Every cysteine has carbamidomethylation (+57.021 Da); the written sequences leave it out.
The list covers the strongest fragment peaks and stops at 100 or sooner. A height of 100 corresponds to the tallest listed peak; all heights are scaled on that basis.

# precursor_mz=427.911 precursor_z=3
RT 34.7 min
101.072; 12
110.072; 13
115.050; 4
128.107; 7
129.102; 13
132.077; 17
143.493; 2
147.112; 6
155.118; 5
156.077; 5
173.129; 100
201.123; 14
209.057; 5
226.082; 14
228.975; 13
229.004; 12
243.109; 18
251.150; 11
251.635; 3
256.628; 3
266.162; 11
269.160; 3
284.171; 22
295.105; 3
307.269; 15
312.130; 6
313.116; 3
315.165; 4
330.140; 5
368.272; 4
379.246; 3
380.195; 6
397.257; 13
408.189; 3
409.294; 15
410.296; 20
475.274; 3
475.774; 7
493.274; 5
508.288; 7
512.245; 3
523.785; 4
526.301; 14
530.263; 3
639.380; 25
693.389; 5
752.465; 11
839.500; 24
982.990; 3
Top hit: TVNQSLLELHK (prob. 99%)
Formula: C56H96N16O18
Cleavages seen: 9 of 10
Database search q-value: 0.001
Neutral mass: 1280.711 Da
Order taken from the database: T1-V2
Peak annotations:
m/z 101.07: imm Q
m/z 110.07: imm H
m/z 129.10: y1-H2O
m/z 147.11: y1
m/z 173.13: a2
m/z 201.12: b2
m/z 243.11: internal NQ
m/z 251.15: internal LH
m/z 266.16: y2-H2O
m/z 284.17: y2
m/z 312.13: internal NQS-H2O
m/z 315.17: b3
m/z 330.14: internal NQS
m/z 379.25: y3-H2O
m/z 380.20: internal ELH
m/z 397.26: y3
m/z 475.27: y8-H2O++
m/z 475.77: y8-NH3++
m/z 493.27: internal LELH
m/z 508.29: y4-H2O
m/z 512.25: b5-H2O
m/z 526.30: y4
m/z 530.26: b5
m/z 639.38: y5
m/z 752.47: y6
m/z 839.50: y7

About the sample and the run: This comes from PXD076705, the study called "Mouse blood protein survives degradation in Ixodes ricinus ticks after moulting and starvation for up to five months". Sample species: Ixodes ricinus. Pooled ticks were crushed in PBS with protease inhibitor, then reduced, alkylated and cleaned by SP3. Trypsin/Lys-C digest; nano C18 LC with a 66 min gradient; Q Exactive data-dependent acquisition, top 12. Sample details: material: whole tick protein extract (pooled ticks). Peptides were produced with trypsin as the protease. Instrument: Q Exactive HF, HCD.